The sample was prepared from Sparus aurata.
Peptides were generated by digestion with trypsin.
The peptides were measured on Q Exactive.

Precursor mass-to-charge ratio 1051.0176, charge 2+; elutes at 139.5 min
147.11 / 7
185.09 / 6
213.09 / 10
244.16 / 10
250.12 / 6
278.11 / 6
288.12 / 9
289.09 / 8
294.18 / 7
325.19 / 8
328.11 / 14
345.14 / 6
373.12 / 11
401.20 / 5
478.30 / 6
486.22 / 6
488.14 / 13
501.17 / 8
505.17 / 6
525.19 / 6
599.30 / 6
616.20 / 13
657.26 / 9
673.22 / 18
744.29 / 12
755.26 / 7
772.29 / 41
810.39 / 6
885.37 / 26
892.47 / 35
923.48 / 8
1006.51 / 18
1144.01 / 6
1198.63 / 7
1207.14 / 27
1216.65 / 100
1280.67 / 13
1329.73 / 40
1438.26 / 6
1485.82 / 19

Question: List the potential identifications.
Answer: DPDC[Carbamidomethyl]QGVLPINPSTEALFK (prob. 99%)

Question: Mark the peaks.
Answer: 147.11 [y1], 185.09 [a2], 213.09 [b2], 289.09 [int(C[Carbamidomethyl]Q)], 294.18 [y2], 325.19 [int(PIN)], 328.11 [b3], 373.12 [int(PDC[Carbamidomethyl])], 478.30 [y4], 486.22 [int(PSTEA)], 488.14 [b4], 501.17 [int(PDC[Carbamidomethyl]Q)], 599.30 [int(PSTEAL)], 616.20 [b5], 657.26 [int(PDC[Carbamidomethyl]QGV)], 673.22 [b6], 744.29 [a7], 755.26 [b7-NH3], 772.29 [b7], 885.37 [b8], 892.47 [y8], 1006.51 [y9], 1198.63 [y11-H2O], 1216.65 [y11], 1329.73 [y12], 1485.82 [y14]

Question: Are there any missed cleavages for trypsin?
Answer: None present.

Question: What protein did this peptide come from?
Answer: Plastin-3 (LOC115568982, A0A671WPF7), residues 118 to 136.